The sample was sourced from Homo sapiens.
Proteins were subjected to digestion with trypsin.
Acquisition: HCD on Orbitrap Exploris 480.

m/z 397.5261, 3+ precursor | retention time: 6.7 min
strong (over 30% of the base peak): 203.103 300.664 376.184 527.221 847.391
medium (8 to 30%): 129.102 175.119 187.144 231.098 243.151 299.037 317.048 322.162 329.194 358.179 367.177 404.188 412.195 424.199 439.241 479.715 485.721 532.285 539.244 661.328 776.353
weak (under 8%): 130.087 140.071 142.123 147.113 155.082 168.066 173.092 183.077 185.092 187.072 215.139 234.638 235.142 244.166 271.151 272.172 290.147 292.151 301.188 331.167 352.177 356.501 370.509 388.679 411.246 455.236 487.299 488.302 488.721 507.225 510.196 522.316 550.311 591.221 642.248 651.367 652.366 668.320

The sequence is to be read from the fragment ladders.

Charge 3+ and m/z 397.5261 put the neutral mass of the precursor at 1189.556 Da.

y ions in order from the C-terminus, measured from water plus a proton (19.018):
y1 175.119: +156.101 = R
y2 290.147: +115.028 = D
y3 404.188: +114.041 = N
y4 532.285: +128.097 = K
y5 661.328: +129.043 = E
y6 776.353: +115.025 = D
y7 847.391: +71.038 = A
From the final y ion to the whole peptide (MH+): 343.17 = an unresolved gap

So far the sequence reads [gap 343.17]ADEKNDR, with masses in place of the unread parts.

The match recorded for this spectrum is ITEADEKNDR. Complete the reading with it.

343.17 = ITE (calculated 343.174)
The whole peptide comes to 1189.557 Da, against 1189.556 measured.

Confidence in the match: 0.99
Ion assignments:
- 175.12: y1
- 290.15: y2
- 404.19: y3
- 532.29: y4
- 661.33: y5
- 331.17: y5 2+
- 776.35: y6
- 388.68: y6 2+
- 847.39: y7
- 424.20: y7 2+
- 488.72: y8 2+
- 539.24: y9 2+
- 215.14: b2
- 322.16: y5-H2O 2+
- 479.72: y8-H2O 2+
- 187.14: a2